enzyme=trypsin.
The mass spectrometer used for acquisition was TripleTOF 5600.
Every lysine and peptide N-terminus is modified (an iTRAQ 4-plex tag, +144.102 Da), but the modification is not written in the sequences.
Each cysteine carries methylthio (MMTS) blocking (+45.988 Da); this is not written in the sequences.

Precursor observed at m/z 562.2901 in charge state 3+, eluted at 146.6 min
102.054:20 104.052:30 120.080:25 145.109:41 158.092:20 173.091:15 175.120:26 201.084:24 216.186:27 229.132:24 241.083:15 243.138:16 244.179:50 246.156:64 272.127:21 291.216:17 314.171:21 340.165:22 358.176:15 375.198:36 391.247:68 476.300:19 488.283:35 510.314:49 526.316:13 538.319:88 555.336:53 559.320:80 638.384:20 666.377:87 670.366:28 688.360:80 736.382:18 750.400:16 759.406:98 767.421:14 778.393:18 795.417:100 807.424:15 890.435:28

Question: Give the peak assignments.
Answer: [(795.417, "b5"), (759.406, "y7"), (538.319, "b3"), (666.377, "b4"), (559.320, "y5"), (688.360, "y6"), (391.247, "b2"), (246.156, "y2"), (244.179, "b1"), (510.314, "a3"), (145.109, "tag ion"), (375.198, "y3"), (488.283, "y4"), (104.052, "imm. M"), (890.435, "y8"), (216.186, "a1"), (175.120, "y1"), (120.080, "imm. F"), (229.132, "y2-NH3"), (272.127, "int AEA"), (314.171, "int EAI"), (102.054, "imm. E"), (638.384, "a4"), (158.092, "y1-NH3"), (778.393, "b5-NH3"), (358.176, "y3-NH3"), (767.421, "a5")]

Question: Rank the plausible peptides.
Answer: VFFQEMAEAIEAR
Confidence in the match: almost certain
Alternative assignments: n/a